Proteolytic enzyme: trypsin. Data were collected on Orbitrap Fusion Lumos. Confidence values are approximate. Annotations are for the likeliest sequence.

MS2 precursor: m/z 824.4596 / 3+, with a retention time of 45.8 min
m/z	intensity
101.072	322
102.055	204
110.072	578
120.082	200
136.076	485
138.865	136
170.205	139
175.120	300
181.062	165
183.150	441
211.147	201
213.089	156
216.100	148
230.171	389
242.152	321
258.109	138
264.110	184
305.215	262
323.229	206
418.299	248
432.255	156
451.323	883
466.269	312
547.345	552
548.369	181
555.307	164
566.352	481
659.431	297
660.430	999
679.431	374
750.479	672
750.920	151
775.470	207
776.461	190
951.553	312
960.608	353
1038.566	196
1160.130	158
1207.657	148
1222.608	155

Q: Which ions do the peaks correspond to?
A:
- y1 +K[+304.2071], 451.323
- y2 +D, 566.352
- y3 +L, 679.431
- y4 +A, 750.479
- y6 +PI, 960.608
- b1 +[+304.2071]-L, 418.299
- b2 +E, 547.345
- b3 +I, 660.430
- b5 +YQ, 951.553
- int PI-CO, 183.150
- int PI, 211.147
- int QS, 216.100
- int QE, 258.109
- immonium Q, 101.072
- immonium E, 102.055
- immonium Y, 136.076
- intact tag, 305.215

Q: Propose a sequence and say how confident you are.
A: [+304.2071]-LEIYQSSQEEPIALDK[+304.2071] (0.99)

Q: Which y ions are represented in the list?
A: y1, y2, y3, y4 and y6.

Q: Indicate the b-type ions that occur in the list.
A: b1, b2, b3 and b5.

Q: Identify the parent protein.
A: Nucleolar protein 4-like (Nol4l, Q6DIB4), residues 348 to 363.